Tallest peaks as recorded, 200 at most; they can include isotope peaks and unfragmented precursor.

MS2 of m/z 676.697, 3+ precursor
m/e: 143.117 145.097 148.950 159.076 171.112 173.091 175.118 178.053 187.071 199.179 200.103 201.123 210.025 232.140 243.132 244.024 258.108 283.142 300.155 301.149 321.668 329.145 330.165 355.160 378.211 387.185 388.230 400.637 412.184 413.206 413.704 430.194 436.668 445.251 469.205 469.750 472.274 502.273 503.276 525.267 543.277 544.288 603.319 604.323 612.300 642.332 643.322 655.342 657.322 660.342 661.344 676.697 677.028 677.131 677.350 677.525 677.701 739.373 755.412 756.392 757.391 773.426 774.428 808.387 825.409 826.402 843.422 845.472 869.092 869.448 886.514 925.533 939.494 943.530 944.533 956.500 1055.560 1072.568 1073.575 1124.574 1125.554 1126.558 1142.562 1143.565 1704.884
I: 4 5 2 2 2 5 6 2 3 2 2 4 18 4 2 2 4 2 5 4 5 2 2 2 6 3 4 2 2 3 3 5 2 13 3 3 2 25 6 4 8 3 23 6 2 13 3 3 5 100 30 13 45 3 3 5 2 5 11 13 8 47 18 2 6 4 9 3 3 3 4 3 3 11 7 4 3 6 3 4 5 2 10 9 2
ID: TAQELNVSLEGIIGTGGGVGR 99%
Intensity explained: 81%
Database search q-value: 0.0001
Measured neutral mass: 2027.069 Da
Peaks accounted for: 143.117: internal GI-CO, 145.097: a2, 159.076: internal GT, 171.112: internal GI, 173.091: b2, 175.118: y1, 187.071: internal EG, 200.103: internal AQ, 201.123: internal SL, 232.140: y2, 243.132: internal EL, 258.108: internal QE, 283.142: b3-H2O, 300.155: internal LEG, 301.149: b3, 321.668: y8-H2O++, 329.145: internal AQE, 330.165: internal SLE, 378.211: y9-H2O++, 387.185: internal SLEG, 388.230: y4, 412.184: b4-H2O, 430.194: b4, 445.251: y5, 472.274: y11++, 502.273: y6, 503.276: y6 iso1, 525.267: b5-H2O, 543.277: b5, 603.319: y7, 604.323: y7 iso1, 642.332: y8-H2O, 643.322: y8-NH3, 657.322: b6, 660.342: y8, 661.344: y8 iso1, 676.697: p+++, 739.373: b7-NH3, 755.412: y9-H2O, 756.392: b7, 757.391: b7 iso1, 773.426: y9, 774.428: y9 iso1, 825.409: b8-H2O, 826.402: b8-NH3, 843.422: b8, 886.514: y10, 925.533: y11-H2O, 939.494: b9-NH3, 943.530: y11, 944.533: y11 iso1, 956.500: b9, 1055.560: y12-NH3, 1072.568: y12, 1073.575: y12 iso1, 1124.574: b11-H2O, 1125.554: b11-NH3, 1126.558: b11-NH3 iso1, 1142.562: b11, 1143.565: b11 iso1

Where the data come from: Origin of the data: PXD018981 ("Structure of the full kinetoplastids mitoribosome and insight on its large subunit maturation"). Species listed for the study: Leishmania tarentolae and Trypanosoma cruzi cruzi. The proteins were cleaved with trypsin. Acquired on Q Exactive.